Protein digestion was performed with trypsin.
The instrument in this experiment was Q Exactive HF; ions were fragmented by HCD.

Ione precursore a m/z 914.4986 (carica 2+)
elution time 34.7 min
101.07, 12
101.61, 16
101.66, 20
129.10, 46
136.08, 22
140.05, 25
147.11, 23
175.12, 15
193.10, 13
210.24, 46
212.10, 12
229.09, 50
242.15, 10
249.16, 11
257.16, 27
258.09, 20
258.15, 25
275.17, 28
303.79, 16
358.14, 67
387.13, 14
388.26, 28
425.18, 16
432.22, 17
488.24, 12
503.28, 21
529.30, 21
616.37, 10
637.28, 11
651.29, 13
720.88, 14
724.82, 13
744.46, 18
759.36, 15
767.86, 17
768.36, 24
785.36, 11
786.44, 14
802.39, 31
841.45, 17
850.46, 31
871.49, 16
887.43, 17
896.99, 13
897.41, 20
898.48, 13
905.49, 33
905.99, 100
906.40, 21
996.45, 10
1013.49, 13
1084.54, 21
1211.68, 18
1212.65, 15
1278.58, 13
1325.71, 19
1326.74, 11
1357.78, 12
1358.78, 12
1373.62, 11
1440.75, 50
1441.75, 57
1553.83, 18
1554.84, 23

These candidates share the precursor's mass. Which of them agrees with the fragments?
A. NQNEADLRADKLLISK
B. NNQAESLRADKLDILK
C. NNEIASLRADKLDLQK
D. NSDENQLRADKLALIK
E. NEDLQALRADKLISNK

Chosen: C (NNEIASLRADKLDLQK). Matched fragment ions of the b and y series: 2 for A, 3 for B, 16 for C, 2 for D and 2 for E.

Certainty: secure
Peak identities:
  147.11 y1+
  275.17 y2+
  388.26 y3+
  503.28 y4+
  616.37 y5+
  744.46 y6+
  1357.78 y12+
  229.09 b2+
  358.14 b3+
  898.48 b8+
  1084.54 b10+
  1325.71 b12+
  1440.75 b13+
  720.88 b13++
  1553.83 b14+
  841.45 b15++
  129.10 y1-H2O+
  257.16 y2-H2O+
  258.15 y2-NH3+
  905.49 prec-H2O++
  905.99 prec-NH3++
  242.15 int. LQ
  101.07 imm Q
  1358.78 y12+ iso1
  1441.75 b13+ iso1
  1554.84 b14+ iso1